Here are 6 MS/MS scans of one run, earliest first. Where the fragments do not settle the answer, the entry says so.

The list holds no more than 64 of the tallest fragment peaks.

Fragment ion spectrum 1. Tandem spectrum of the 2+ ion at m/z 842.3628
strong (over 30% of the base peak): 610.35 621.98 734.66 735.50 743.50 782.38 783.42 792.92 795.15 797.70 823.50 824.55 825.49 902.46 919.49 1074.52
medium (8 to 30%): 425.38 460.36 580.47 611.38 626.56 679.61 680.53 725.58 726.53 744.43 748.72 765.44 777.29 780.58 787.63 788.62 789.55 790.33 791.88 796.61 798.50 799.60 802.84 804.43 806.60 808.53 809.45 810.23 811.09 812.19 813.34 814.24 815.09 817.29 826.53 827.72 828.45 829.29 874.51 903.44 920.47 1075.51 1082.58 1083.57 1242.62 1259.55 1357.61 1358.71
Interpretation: VVQDC[Carbamidomethyl]YHGDGQSYR (confidence 99%)
Formula: C70H102N22O25S
Identified fragments:
425.38  y3
610.35  y5
782.38  y7
919.49  y8
460.36  y8++
1082.58  y9
1242.62  y10
621.98  y10++
1357.61  y11
679.61  y11++
743.50  y12++
792.92  y13++
765.44  b6
902.46  b7
1074.52  b9
1259.55  b11
611.38  y5 13C
783.42  y7 13C
903.44  b7 13C
920.47  y8 13C
1075.51  b9 13C
1083.57  y9 13C
1358.71  y11 13C

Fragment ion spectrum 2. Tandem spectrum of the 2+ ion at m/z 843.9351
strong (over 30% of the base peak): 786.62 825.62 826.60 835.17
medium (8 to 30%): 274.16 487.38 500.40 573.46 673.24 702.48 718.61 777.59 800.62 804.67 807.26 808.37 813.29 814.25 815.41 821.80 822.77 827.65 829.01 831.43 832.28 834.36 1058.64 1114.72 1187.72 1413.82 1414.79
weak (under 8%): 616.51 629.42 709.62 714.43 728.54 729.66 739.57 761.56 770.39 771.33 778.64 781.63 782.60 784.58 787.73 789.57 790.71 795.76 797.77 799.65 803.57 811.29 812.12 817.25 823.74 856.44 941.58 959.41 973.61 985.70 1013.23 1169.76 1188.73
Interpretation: DRLDEVKEQ[Deamidated]VAEVR (confidence 99%)
Formula: C70H119N21O27; Species: Homo sapiens
Identified fragments:
274.16  y2
573.46  y5
702.48  y6
831.43  y7
1058.64  y9
1187.72  y10
786.62  y13++
500.40  b4
629.42  b5
728.54  b6
856.44  b7
985.70  b8
1114.72  b9
1413.82  b12
941.58  y8-H2O
1169.76  y10-H2O
777.59  y13-H2O++
835.17  p-H2O++
832.28  y7 13C
1188.73  y10 13C
1414.79  b12 13C

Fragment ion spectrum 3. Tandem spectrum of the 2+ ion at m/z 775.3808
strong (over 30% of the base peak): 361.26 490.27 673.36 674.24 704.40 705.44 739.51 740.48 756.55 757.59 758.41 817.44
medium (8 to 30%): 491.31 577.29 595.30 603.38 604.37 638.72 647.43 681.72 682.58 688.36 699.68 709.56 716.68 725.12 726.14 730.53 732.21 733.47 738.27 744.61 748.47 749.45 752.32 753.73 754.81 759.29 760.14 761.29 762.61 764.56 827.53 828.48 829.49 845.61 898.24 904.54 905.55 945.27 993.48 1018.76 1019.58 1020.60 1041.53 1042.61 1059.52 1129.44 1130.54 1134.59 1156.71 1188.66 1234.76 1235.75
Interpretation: VSQTDN[Deamidated]SITLEWR (confidence 45%) / VSQTDNSITLEWR via the M+1 peak (confidence 40%)
Species: Homo sapiens
Identified fragments (top candidate):
361.26  y2
490.27  y3
603.38  y4
704.40  y5
817.44  y6
904.54  y7
1019.58  y8
1134.59  y9
1235.75  y10
733.47  b7
828.48  b8-H2O
1042.61  b10-H2O
491.31  y3 13C
604.37  y4 13C
705.44  y5 13C
905.55  y7 13C
1020.60  y8 13C

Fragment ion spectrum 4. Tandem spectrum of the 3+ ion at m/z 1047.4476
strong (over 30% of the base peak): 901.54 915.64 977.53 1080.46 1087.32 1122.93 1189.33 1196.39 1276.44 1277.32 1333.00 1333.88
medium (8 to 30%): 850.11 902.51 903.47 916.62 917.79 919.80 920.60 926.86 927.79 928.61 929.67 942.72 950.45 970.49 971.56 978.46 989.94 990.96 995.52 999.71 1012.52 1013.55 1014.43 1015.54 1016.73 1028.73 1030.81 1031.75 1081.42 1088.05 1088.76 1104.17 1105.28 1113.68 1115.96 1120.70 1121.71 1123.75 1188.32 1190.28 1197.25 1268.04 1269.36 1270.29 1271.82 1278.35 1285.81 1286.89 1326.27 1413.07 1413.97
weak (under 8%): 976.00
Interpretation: GDGSC[Carbamidomethyl]LC[Propionamide]FAGYTGPHC[Carbamidomethyl]DQELPVC[Carbamidomethyl]QELR (confidence 35%)
Identified fragments:
901.54  y7
1014.43  y8
1271.82  y10
1080.46  y18++
1189.33  y20++
1276.44  y21++
1333.00  y22++
999.71  b18++
1120.70  b20++
902.51  y7 13C

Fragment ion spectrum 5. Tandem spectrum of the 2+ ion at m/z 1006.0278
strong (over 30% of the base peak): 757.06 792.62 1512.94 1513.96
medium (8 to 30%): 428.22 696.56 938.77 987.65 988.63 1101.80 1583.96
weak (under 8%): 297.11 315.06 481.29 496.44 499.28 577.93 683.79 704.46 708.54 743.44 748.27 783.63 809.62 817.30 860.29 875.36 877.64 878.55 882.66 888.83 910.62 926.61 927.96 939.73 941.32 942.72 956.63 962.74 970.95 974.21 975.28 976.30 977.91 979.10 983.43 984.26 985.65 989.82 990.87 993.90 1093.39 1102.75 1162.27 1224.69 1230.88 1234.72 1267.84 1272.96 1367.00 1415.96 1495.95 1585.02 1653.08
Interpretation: [Formyl]-QTGLAPGQEYEISLHIVK (confidence 90%)
Formula: C90H143N23O29; Species: Homo sapiens
Identified fragments:
496.44  y4
696.56  y6
809.62  y7
938.77  y8
1101.80  y9
1230.88  y10
1415.96  y12
708.54  y12++
1512.94  y13
757.06  y13++
1583.96  y14
792.62  y14++
877.64  y16++
315.06  b3
428.22  b4
499.28  b5
910.62  b9
1653.08  b15
1495.95  y13-NH3
297.11  b3-H2O
481.29  b5-H2O
939.73  y8 13C
1102.75  y9 13C
1513.96  y13 13C
1585.02  y14 13C

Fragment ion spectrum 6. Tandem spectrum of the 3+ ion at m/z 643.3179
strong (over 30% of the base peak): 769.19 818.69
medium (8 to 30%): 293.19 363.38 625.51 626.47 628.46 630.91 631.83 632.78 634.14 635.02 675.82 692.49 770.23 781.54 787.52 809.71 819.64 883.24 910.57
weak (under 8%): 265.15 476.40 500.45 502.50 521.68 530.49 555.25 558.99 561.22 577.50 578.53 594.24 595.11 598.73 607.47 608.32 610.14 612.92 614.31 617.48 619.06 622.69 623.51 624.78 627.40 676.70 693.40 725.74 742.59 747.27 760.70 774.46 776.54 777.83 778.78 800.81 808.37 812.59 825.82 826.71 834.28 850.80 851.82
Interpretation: unassigned

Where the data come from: Sample source (organism): Homo sapiens. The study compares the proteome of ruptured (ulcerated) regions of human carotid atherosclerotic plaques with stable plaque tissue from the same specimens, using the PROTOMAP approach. Sample details: material: carotid atherosclerotic plaque tissue; clinical group: carotid atherosclerosis; method: SDS-PAGE in-gel tryptic digest, label-free LC-MS/MS; fraction: gel band 1. Peptides were produced with trypsin as the protease. For these spectra the fragmentation method was CID. Fragment m/z values are accurate only to about 0.5.